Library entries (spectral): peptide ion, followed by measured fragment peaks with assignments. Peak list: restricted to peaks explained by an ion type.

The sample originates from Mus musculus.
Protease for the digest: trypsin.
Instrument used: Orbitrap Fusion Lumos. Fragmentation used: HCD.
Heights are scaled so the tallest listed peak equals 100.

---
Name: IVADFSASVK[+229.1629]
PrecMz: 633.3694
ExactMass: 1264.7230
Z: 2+
x: [120.081, 143.118, 159.076, 171.113, 185.165, 187.071, 213.160, 217.097, 230.170, 235.108, 263.103, 284.197, 286.140, 332.124, 334.140, 350.135, 359.250, 376.276, 399.224, 421.172, 475.344, 562.376, 615.404, 702.434, 720.445, 849.502, 867.512, 982.539, 1035.566, 1053.577, 1152.646]
ab: [23, 3, 3, 5, 63, 6, 43, 5, 42, 10, 5, 4, 17, 6, 9, 3, 3, 100, 8, 3, 35, 75, 4, 6, 71, 2, 32, 24, 6, 41, 2]
ann: ["immonium F", "int VA-CO", "int SA", "int VA", "a2", "int AD", "b2", "int FS-H2O", "intact tag", "int FS", "int DF", "b3", "int VAD", "int DFS-H2O", "int ADF", "int DFS", "y1-NH3", "y1", "b4", "int ADFS", "y2", "y3", "y4-H2O", "y5-H2O", "y5", "y6-H2O", "y6", "y7", "y8-H2O", "y8", "y9"]
P(correct): 99%

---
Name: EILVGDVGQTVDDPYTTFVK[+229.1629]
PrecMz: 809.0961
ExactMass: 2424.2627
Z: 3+
x: [120.081, 136.076, 157.097, 173.128, 185.092, 185.165, 186.087, 187.108, 201.123, 213.087, 213.160, 215.103, 215.139, 221.129, 225.123, 230.170, 233.129, 243.134, 249.123, 261.124, 265.119, 269.125, 272.124, 285.156, 287.135, 328.114, 329.146, 330.130, 338.208, 344.161, 356.218, 362.172, 371.193, 376.151, 376.276, 385.209, 386.205, 427.292, 431.178, 437.276, 455.287, 475.345, 533.811, 609.325, 622.413, 627.335, 705.450, 723.461, 726.404, 806.498, 824.509, 969.561, 987.572, 994.521, 1066.614, 1084.625, 1199.652, 1314.680, 1315.682]
ab: [10, 7, 2, 5, 5, 6, 4, 2, 4, 3, 4, 2, 35, 7, 6, 14, 20, 37, 2, 9, 2, 5, 12, 3, 4, 3, 2, 2, 15, 12, 21, 5, 3, 2, 77, 9, 2, 2, 4, 6, 4, 100, 2, 4, 54, 6, 3, 43, 4, 3, 32, 2, 7, 2, 5, 12, 2, 3, 4]
ann: ["immonium F", "immonium Y", "int VG", "int TV-CO", "int DP-CO", "int LV-CO", "int GQ", "int DV-CO", "int TV", "int DP", "int LV", "int DV", "a2", "int TF-CO", "b2-H2O", "intact tag", "int PY-CO", "b2", "int TF", "int PY", "int YT", "int GQT-H2O", "int VGD", "int VGQ", "int GQT", "int DDP", "int GDVG", "int VDD", "b3-H2O", "int PYT-H2O", "b3", "int PYT", "int VGDV", "int DPY", "y1", "int LVGD", "int VGQT", "a4", "int TVDD", "b4-H2O", "b4", "y2", "y7-H2O²⁺", "b6-H2O", "y3", "b6", "y4-H2O", "y4", "b7", "y5-H2O", "y5", "y6-H2O", "y6", "b10-H2O", "y7-H2O", "y7", "y8", "y9", "y9 iso1"]
P(correct): 99%

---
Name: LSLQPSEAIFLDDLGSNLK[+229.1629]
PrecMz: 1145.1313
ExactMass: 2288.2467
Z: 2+
x: [120.081, 167.082, 173.128, 183.076, 183.113, 185.092, 201.087, 201.123, 217.082, 229.119, 230.170, 242.150, 288.119, 296.124, 296.197, 314.135, 314.171, 329.182, 344.145, 376.276, 385.172, 442.266, 489.361, 498.256, 603.403, 645.324, 672.424, 690.435, 747.457, 826.432, 860.540, 975.567, 979.526, 1073.561, 1090.595, 1203.677, 1332.736, 1350.747, 1463.830, 1534.867, 1750.945, 1847.998]
ab: [29, 6, 16, 5, 10, 14, 10, 32, 5, 5, 48, 24, 21, 28, 34, 25, 6, 8, 5, 79, 72, 6, 27, 17, 25, 10, 5, 34, 70, 5, 61, 66, 5, 6, 58, 49, 10, 100, 35, 21, 6, 29]
ann: ["immonium F", "int PS-H2O", "a2", "int EA-H2O", "b2-H2O", "int PS", "int EA", "b2", "int SE", "int LD", "intact tag", "int LQ", "int SEA", "int PSE-H2O", "b3-H2O", "int PSE", "int EAI", "int SLQ", "int LDD", "y1", "int PSEA", "b4", "y2", "int PSEAI", "y3", "int PSEAIF", "y4-H2O", "y4", "y5", "b8", "y6", "y7", "y16-H2O²⁺", "y8-NH3", "y8", "y9", "y10-H2O", "y10", "y11", "y12", "y14", "y15"]
P(correct): 99%